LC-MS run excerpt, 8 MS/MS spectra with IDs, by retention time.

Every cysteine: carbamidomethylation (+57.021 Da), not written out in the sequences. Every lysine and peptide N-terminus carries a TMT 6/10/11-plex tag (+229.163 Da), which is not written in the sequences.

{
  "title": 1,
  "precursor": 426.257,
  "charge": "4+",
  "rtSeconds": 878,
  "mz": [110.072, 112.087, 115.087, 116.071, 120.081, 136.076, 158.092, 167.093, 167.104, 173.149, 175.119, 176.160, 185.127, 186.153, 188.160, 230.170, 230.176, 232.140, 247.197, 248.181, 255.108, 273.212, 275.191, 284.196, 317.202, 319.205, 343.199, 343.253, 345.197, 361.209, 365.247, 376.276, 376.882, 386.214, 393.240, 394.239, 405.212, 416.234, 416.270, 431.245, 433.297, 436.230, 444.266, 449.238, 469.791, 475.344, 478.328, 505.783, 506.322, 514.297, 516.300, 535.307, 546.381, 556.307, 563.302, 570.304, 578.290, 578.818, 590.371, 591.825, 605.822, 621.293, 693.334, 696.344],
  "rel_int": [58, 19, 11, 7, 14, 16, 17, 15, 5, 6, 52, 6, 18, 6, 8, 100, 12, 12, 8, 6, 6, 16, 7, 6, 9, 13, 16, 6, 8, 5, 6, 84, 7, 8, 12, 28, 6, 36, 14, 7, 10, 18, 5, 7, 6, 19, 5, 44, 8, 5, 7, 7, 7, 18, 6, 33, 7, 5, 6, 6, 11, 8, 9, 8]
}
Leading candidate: IRQERDEAVK 0.95
Order not shown by the fragments: R2-D6
Ions assigned: 112.09 immonium R-NH3, 230.17 tag ion, 343.20 b6(3+), 343.25 b1, 376.28 y1, 386.21 b7(3+), 475.34 y2, 505.78 b6-NH3(2+), 514.30 b6(2+), 546.38 y3, 570.30 b7-NH3(2+), 578.82 b7(2+), 605.82 b8-NH3(2+)

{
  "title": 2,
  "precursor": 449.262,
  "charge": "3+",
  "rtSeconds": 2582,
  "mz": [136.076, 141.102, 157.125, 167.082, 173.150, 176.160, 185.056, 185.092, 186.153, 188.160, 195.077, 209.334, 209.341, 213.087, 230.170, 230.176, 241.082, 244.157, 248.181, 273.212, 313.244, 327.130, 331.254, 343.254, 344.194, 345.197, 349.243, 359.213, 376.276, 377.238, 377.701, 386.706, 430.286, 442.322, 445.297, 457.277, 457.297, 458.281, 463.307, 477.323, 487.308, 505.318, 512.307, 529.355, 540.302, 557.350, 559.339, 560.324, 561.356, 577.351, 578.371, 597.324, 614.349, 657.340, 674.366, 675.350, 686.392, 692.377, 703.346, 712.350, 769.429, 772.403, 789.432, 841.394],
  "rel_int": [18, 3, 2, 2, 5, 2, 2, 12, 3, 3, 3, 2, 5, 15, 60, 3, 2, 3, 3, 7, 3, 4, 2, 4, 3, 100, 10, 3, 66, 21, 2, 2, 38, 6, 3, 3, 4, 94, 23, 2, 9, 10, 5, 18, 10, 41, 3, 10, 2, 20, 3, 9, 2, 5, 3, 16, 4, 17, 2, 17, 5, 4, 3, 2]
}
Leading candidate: DLVPDNSK 0.99
Order not shown by the fragments: none
Ions assigned: 185.09 int. PD-CO, 213.09 int. PD, 230.17 tag ion, 327.13 int. PDN, 345.20 b1, 376.28 y1, 386.71 y5-NH3(2+), 430.29 a2, 445.30 y2-H2O, 458.28 b2, 463.31 y2, 529.36 a3, 557.35 b3, 559.34 y3-H2O, 560.32 y3-NH3, 577.35 y3, 674.37 y4-H2O, 675.35 y4-NH3, 692.38 y4, 769.43 b5, 772.40 y5-NH3, 789.43 y5

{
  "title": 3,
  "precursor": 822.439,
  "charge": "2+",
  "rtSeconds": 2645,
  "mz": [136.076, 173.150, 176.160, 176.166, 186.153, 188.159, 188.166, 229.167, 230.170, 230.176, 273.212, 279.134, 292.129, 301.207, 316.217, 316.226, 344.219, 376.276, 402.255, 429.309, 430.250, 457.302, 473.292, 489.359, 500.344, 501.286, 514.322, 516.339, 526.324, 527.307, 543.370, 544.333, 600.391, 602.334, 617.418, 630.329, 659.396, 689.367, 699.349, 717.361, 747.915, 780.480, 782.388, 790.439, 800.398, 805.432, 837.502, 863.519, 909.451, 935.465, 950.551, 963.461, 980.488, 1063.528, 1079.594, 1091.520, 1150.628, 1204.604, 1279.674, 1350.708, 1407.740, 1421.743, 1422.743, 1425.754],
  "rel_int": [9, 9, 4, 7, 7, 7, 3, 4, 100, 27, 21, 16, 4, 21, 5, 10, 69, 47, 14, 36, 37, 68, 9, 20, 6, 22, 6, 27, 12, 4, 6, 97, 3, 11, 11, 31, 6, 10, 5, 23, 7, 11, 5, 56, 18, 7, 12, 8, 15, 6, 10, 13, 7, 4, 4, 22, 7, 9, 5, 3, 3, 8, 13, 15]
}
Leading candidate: AEAESM[Oxidation]YQIK 0.99
Order not shown by the fragments: none
Ions assigned: 136.08 immonium Y, 230.17 tag ion, 273.21 a1, 301.21 b1, 376.28 y1, 402.26 a2, 430.25 b2, 473.29 a3, 489.36 y2, 501.29 b3, 600.39 y3-NH3, 602.33 a4, 617.42 y3, 630.33 b4, 689.37 a5, 699.35 b5-H2O, 717.36 b5, 780.48 y4, 790.44 precursor-CH4SO(2+), 800.40 b6-CH4SO, 863.52 y5-CH4SO, 950.55 y6-CH4SO, 963.46 b7-CH4SO, 1079.59 y7-CH4SO, 1091.52 b8-CH4SO, 1150.63 y8-CH4SO, 1204.60 b9-CH4SO, 1279.67 y9-CH4SO

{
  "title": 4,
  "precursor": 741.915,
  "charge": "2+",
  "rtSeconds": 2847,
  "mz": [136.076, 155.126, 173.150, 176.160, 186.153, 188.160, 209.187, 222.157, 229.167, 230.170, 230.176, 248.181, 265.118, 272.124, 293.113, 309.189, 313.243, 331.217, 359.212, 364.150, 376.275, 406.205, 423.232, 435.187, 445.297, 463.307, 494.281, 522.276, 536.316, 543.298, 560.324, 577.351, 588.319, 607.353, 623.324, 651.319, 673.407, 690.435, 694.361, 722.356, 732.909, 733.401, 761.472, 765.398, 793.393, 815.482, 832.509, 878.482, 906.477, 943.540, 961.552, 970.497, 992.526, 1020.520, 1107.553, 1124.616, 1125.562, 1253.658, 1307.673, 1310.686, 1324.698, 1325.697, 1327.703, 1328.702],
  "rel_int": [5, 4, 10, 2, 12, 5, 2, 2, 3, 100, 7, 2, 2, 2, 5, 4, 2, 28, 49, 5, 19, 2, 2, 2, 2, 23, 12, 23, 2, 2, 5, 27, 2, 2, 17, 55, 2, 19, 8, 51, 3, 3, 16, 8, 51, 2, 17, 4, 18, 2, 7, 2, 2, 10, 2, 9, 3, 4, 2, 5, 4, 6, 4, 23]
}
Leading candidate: EYEAALNSK 0.99
Order not shown by the fragments: none
Ions assigned: 136.08 immonium Y, 230.17 tag ion, 265.12 int. YE-CO, 272.12 int. EAA, 293.11 int. YE, 331.22 a1, 359.21 b1, 364.15 int. YEA, 376.28 y1, 435.19 int. YEAA, 445.30 y2-H2O, 463.31 y2, 494.28 a2, 522.28 b2, 560.32 y3-NH3, 577.35 y3, 623.32 a3, 651.32 b3, 673.41 y4-NH3, 690.44 y4, 694.36 a4, 722.36 b4, 732.91 precursor-H2O(2+), 733.40 precursor-NH3(2+), 761.47 y5, 765.40 a5, 793.39 b5, 815.48 y6-NH3, 832.51 y6, 878.48 a6, 906.48 b6, 943.54 y7-H2O, 961.55 y7, 992.53 a7, 1020.52 b7, 1107.55 b8, 1124.62 y8

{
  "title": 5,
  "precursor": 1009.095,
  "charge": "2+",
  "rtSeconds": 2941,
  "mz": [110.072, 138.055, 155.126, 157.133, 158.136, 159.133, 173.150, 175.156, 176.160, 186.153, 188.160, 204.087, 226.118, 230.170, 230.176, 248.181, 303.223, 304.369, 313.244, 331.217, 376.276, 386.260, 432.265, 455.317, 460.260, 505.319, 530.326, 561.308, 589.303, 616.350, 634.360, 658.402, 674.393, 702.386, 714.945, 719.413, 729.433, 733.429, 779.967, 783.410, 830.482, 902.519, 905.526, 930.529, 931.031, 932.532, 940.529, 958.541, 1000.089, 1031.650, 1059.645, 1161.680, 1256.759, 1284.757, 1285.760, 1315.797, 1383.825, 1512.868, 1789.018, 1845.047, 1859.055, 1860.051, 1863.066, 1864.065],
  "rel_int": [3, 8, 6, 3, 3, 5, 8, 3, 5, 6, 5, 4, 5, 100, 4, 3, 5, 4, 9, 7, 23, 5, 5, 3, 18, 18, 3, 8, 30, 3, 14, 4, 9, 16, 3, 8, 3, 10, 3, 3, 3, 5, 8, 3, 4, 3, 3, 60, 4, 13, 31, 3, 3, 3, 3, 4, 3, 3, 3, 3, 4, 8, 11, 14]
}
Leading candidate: TEELKPQVEEK 0.99
Order not shown by the fragments: P6-Q7
Ions assigned: 226.12 int. PQ, 230.17 tag ion, 303.22 a1, 331.22 b1, 376.28 y1, 432.27 a2, 455.32 int. KP, 460.26 b2, 505.32 y2, 530.33 b5(2+), 561.31 a3, 589.30 b3, 616.35 y3-H2O, 634.36 y3, 658.40 y7(2+), 674.39 a4, 702.39 b4, 714.95 y8(2+), 729.43 int. EELK, 733.43 y4, 940.53 y6-H2O, 958.54 y6, 1000.09 precursor-H2O(2+), 1031.65 a5, 1059.65 b5, 1256.76 a7, 1284.76 b7, 1285.76 b7 isotope, 1315.80 y7, 1383.83 b8, 1512.87 b9

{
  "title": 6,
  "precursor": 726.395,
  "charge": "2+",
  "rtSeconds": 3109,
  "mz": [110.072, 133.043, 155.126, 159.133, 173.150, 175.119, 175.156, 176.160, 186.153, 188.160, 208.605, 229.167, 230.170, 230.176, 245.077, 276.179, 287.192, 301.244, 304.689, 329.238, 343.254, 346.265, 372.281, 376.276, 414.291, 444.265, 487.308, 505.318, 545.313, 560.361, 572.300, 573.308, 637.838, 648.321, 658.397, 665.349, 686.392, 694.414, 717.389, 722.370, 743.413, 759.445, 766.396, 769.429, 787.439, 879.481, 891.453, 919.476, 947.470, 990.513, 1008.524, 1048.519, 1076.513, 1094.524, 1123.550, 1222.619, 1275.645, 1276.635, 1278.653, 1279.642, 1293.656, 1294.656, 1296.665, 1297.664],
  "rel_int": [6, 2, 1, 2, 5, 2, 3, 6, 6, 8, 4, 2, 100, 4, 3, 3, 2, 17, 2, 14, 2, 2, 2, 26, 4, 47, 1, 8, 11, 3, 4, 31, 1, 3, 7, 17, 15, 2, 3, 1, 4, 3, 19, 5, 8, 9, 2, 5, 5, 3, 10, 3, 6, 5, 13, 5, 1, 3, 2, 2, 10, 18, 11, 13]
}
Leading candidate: VDELTCEK 0.99
Order not shown by the fragments: none
Ions assigned: 133.04 immonium C(cam), 230.17 tag ion, 245.08 int. DE, 301.24 a1, 329.24 b1, 376.28 y1, 444.27 b2, 487.31 y2-H2O, 505.32 y2, 545.31 a3, 573.31 b3, 648.32 y3-NH3, 658.40 a4, 665.35 y3, 686.39 b4, 717.39 precursor-H2O(2+), 759.45 a5, 766.40 y4, 769.43 b5-H2O, 787.44 b5, 879.48 y5, 919.48 a6, 947.47 b6, 990.51 y6-H2O, 1008.52 y6, 1048.52 a7, 1076.51 b7, 1123.55 y7

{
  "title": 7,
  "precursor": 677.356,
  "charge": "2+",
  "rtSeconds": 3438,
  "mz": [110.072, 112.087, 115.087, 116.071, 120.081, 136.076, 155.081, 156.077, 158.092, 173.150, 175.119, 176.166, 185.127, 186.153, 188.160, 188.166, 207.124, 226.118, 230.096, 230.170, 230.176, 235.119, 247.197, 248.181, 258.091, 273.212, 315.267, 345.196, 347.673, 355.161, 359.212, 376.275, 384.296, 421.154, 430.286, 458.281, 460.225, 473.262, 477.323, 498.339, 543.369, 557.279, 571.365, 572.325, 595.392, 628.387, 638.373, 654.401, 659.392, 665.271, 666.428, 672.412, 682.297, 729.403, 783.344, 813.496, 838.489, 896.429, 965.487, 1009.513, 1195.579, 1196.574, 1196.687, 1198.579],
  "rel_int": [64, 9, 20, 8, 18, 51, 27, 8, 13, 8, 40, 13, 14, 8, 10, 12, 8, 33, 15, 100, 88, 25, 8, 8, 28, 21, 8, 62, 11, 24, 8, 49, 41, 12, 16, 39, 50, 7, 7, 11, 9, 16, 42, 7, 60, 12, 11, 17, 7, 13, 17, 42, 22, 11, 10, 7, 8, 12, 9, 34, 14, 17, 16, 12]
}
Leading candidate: DLLTPCYSR 0.99
Order not shown by the fragments: P5-S8
Ions assigned: 112.09 immonium R-NH3, 136.08 immonium Y, 158.09 y1-NH3, 175.12 y1, 230.17 tag ion, 345.20 b1, 421.15 int. PCY, 430.29 a2, 458.28 b2, 543.37 a3, 571.37 b3, 654.40 b4-H2O, 665.27 y5-NH3, 672.41 b4, 682.30 y5, 783.34 y6, 896.43 y7, 1009.51 y8

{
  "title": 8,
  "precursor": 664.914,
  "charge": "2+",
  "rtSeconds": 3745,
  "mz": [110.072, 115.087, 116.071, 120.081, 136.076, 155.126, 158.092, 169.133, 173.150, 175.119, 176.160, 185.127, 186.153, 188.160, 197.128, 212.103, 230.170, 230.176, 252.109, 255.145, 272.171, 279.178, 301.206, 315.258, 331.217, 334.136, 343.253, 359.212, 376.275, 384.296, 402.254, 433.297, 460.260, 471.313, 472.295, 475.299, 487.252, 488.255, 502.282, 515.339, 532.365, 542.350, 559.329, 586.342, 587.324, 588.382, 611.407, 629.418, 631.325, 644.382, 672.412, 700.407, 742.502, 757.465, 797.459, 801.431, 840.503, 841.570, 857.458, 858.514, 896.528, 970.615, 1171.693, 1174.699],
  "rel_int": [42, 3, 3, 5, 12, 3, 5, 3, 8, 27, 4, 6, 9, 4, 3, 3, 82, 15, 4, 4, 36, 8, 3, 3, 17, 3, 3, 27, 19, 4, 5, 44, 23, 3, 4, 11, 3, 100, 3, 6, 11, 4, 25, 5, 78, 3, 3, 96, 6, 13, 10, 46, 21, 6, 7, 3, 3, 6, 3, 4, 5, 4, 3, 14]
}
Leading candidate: EEVLPVGK 0.99
Order not shown by the fragments: none
Ions assigned: 169.13 int. PV-CO, 197.13 int. PV, 230.17 tag ion, 331.22 a1, 359.21 b1, 376.28 y1, 433.30 y2, 460.26 a2, 488.26 b2, 515.34 y3-NH3, 532.37 y3, 559.33 a3, 587.32 b3, 611.41 y4-H2O, 629.42 y4, 672.41 a4, 700.41 b4, 742.50 y5, 797.46 b5, 841.57 y6, 896.53 b6, 970.62 y7

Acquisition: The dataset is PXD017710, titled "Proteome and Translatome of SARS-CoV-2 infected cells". The sample under study is from Homo sapiens. Sample conditions: run type: fraction series; material: cells; fraction: 3. Proteins were subjected to digestion with trypsin. The fragmentation method was HCD, and the measurements were made on Q Exactive HF.